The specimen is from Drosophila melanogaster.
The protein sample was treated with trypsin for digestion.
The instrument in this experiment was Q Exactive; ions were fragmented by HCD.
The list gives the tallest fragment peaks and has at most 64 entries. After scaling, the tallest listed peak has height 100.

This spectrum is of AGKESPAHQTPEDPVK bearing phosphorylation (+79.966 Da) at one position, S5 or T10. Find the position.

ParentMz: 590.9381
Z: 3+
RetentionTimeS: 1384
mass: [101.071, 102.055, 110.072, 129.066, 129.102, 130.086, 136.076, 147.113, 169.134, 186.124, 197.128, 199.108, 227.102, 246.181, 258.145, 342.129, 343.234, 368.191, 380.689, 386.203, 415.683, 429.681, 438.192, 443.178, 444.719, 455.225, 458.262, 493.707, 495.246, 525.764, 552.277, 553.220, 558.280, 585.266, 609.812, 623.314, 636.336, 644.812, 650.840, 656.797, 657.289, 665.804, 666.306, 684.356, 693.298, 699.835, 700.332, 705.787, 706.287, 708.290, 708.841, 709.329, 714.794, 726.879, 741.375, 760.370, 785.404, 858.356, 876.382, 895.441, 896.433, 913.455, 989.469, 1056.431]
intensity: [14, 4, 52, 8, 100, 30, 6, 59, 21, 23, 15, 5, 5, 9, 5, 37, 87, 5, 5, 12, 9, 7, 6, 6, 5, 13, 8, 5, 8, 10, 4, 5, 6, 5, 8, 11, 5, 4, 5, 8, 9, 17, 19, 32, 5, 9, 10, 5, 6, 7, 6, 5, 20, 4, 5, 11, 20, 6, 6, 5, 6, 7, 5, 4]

The observation of y9++ at 525.764, y11++ at 609.812 and y7+ at 785.404 is consistent with S5 and inconsistent with T10. Answer: S5 (AGKES[+79.9663]PAHQTPEDPVK).

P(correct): 98%
Matched peaks: y1+ (147.11), y2+ (246.18), y3+ (343.23), y4+ (458.26), y6+ (684.36), y7+ (785.40), y8+ (913.46), y9++ (525.76), y11++ (609.81), b2+ (129.07), b4+ (386.20), b8+ (858.36), b8++ (429.68), b9++ (493.71), b13++ (714.79), y1-H2O+ (129.10), y1-NH3+ (130.09), y8-NH3+ (896.43), y13-H3PO4++ (708.84), b4-H2O+ (368.19), b5-H3PO4+ (455.23), b6-H3PO4+ (552.28), b7-H3PO4+ (623.31), b8-H3PO4+ (760.37), b8-H3PO4++ (380.69), b9-H3PO4++ (444.72), b10-H3PO4++ (495.25), b13-H3PO4++ (665.80), b13-H2O++ (705.79), a2+ (101.07), precursor-H3PO4+++ (558.28), precursor-NH3+++ (585.27), internal-PV-CO (169.13), internal-GK (186.12), internal-PV (197.13), internal-TP (199.11), internal-PE (227.10), internal-KE (258.15), internal-PED (342.13), internal-TPED (443.18), immonium E (102.06), immonium H (110.07), b13-H3PO4++ isotope (666.31), b13-H2O++ isotope (706.29)